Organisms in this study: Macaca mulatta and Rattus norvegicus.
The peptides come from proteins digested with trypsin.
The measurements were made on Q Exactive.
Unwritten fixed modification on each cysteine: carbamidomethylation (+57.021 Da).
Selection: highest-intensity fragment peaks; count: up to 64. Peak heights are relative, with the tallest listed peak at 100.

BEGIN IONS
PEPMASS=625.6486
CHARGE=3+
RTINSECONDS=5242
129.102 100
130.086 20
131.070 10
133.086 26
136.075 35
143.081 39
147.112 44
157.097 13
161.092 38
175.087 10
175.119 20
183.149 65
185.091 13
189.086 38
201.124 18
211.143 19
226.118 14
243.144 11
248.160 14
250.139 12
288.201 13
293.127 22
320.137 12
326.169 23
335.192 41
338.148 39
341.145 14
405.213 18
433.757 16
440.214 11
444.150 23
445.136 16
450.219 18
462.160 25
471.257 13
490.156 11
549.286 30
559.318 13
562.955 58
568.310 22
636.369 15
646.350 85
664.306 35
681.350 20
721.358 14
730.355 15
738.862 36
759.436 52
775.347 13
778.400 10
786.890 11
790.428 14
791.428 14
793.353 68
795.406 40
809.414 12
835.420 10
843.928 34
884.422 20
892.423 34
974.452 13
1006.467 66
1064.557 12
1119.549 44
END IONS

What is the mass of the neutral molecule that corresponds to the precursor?
(m/z − 1.00728) × 3 = 1873.924 Da.

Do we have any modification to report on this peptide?
No modifications to list.

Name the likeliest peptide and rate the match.
STPLDNKLNVEDVDSTK (99%)

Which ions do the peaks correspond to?
129.102 -> y(1)-H2O | 793.353 -> y(7) | 1006.467 -> y(9) | 183.149 -> internal PL-CO | 562.955 -> y(15)+++ | 1119.549 -> y(10) | 147.112 -> y(1) | 335.192 -> y(3) | 795.406 -> y(14)++ | 189.086 -> b(2) | 161.092 -> a(2) | 738.862 -> y(13)++ | 664.306 -> y(6) | 892.423 -> y(8) | 843.928 -> y(15)++ | 549.286 -> y(5) | 326.169 -> internal PLD | 568.310 -> internal PLDNK | 130.086 -> y(1)-NH3 | 681.350 -> y(12)++ | 211.143 -> internal PL | 450.219 -> y(4) | 248.160 -> y(2) | 471.257 -> internal LDNK | 775.347 -> y(7)-H2O | 440.214 -> internal PLDN | 786.890 -> y(14)-NH3++ | 243.144 -> internal NK | 835.420 -> y(15)-NH3++